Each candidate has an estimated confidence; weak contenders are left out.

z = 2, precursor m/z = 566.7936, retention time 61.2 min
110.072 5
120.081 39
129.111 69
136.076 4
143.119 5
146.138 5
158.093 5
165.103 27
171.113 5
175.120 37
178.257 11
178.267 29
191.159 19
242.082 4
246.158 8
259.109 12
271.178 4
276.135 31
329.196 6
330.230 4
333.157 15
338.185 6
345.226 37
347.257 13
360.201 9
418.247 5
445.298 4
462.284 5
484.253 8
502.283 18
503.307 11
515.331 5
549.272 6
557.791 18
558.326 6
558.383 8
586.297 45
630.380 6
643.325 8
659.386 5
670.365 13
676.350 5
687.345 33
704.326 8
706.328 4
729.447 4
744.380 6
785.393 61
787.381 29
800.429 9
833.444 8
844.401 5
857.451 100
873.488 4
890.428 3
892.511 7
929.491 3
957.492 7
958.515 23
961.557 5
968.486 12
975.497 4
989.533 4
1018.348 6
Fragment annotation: y1 +R at 175.120 | y3 +GQ at 360.201 | y5 +PE at 586.297 | y6 +T at 687.345 | y7 +L at 800.429 | y8 +G at 857.451 | b2 +FQ at 276.135 | b3 +G at 333.157 | y1-NH3 at 158.093 | y9-NH3 at 968.486 | y9-H2O^2 at 484.253 | b2-NH3 at 259.109 | p-H2O^2 at 557.791 | int. GL-CO at 143.119 | int. GL at 171.113 | F immonium at 120.081
Putative peptide: FQGLTPEGQR (secure)
Modifications: none | Molecular formula: C49H77N15O16 | Intensity explained: 41% | Bond coverage: 6 of 9 | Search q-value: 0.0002 | Taxon: Rhizobium etli | Neutral mass: 1131.573 Da
Another precursor seems to contribute: RIEC(cam)LDGLR (2+, m/z 566.30): y3 at 345.226 | b6 at 787.381 | b7 at 844.401 | b8 at 957.492 | y8 at 975.497

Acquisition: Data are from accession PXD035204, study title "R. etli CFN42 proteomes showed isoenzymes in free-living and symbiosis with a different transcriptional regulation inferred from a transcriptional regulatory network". Sample: Rhizobium etli CFN 42. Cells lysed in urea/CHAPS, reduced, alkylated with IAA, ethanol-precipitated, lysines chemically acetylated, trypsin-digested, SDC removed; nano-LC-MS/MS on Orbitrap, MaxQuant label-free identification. Sample conditions: strain: CFN42; material: bacteroids from root nodules; setting: symbiosis with Phaseolus vulgaris; time: 18 days post-inoculation. Digestion: trypsin. How were the spectra acquired? On LTQ, using HCD.